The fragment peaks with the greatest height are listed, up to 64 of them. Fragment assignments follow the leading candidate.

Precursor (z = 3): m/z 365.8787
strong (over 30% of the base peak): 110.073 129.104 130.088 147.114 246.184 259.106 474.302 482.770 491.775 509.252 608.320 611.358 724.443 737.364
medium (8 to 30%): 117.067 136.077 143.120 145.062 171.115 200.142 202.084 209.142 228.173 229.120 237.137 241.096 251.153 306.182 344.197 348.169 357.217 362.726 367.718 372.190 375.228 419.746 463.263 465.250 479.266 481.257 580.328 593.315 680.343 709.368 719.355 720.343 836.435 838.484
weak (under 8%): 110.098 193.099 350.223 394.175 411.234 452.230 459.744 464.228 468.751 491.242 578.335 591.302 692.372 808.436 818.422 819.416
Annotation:
  147.11 y1+
  246.18 y2+
  375.23 y3+
  474.30 y4+
  611.36 y5+
  306.18 y5++
  724.44 y6+
  362.73 y6++
  838.48 y7+
  419.75 y7++
  463.26 y8++
  491.78 y9++
  171.12 b2+
  372.19 b4+
  129.10 y1-H2O+
  130.09 y1-NH3+
  228.17 y2-H2O+
  357.22 y3-H2O+
  411.23 y7-NH3++
  482.77 y9-H2O++
  143.12 a2+
  344.20 a4+
  117.07 GS-CO internal
  145.06 GS internal
  202.08 SN internal
  209.14 HV-CO internal
  229.12 VE internal
  237.14 HV internal
  241.10 GSN-H2O internal
  251.15 LH internal
  259.11 GSN internal
  350.22 LHV internal
  452.23 SNLH internal
  465.25 HVEV internal
  479.27 LHVE internal
  110.07 Imm-H
Best hit: LGSNLHVEVK (prob. 99%)
Theoretical neutral mass: 1094.6084 Da; Precursor mass error: +5.3 ppm; Cleavages seen: 9 of 9; Source protein: Butyrophilin subfamily 3 member A2 (BTN3A2, P78410); Taxon: Homo sapiens

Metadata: The sample was prepared from Homo sapiens. Ion dissociation was performed by HCD.